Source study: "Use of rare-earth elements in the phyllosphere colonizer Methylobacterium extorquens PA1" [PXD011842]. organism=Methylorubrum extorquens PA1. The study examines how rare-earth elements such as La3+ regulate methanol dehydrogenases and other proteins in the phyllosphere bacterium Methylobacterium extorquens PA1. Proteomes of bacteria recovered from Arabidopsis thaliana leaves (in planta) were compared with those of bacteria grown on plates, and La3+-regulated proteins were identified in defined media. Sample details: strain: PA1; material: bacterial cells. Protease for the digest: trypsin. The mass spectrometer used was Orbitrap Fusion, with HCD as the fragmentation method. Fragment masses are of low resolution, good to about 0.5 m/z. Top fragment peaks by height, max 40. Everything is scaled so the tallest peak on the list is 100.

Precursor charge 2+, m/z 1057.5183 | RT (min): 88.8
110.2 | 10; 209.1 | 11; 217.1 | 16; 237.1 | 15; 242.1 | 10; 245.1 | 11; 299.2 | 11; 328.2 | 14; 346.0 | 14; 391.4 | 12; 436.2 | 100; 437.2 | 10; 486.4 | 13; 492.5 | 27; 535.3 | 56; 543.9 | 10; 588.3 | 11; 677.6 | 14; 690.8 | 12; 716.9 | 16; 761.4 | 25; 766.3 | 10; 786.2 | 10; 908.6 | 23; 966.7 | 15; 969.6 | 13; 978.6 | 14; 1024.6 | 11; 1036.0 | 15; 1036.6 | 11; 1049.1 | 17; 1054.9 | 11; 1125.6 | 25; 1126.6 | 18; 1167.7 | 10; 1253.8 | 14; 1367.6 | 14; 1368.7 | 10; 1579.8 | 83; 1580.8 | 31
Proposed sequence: (+43.01)-GVVHVPDSISDETAAAMMLK (prob. 0.40) or none of these (prob. 0.60)
Observed mass: 2113.022 Da
Fragment annotation: 436.2 -> b4, 1579.8 -> y15, 535.3 -> b5, 1580.8 -> y15 M+1, 761.4 -> b15 2+, 908.6 -> y17 2+, 1367.6 -> y13, 391.4 -> y3, 299.2 -> b3, 110.2 -> imm H, 437.2 -> b4 M+1, 1368.7 -> y13 M+1, 1167.7 -> y11, 242.1 -> y2-H2O